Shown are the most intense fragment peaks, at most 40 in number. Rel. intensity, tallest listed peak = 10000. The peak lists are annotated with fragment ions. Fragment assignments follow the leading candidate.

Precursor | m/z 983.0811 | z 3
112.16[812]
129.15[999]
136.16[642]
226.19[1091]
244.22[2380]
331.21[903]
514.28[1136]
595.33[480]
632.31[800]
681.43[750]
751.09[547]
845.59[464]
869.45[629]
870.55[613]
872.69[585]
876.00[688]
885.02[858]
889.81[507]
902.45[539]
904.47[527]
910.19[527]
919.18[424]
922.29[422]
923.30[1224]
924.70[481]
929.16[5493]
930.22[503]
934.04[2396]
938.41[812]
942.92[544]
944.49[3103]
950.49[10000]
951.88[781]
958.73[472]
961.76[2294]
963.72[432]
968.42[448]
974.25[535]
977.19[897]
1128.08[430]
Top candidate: no reliable match
Neutral mass: 2946.221 Da

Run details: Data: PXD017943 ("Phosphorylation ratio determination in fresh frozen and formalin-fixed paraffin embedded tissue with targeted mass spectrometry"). The biological material was derived from Homo sapiens. Recorded for this sample: material: formalin-fixed paraffin-embedded brain tissue; clinical group: glioblastoma multiforme. Acquisition instrument: Orbitrap Fusion Lumos. Low-resolution MS/MS; allow 0.5 m/z on fragment masses.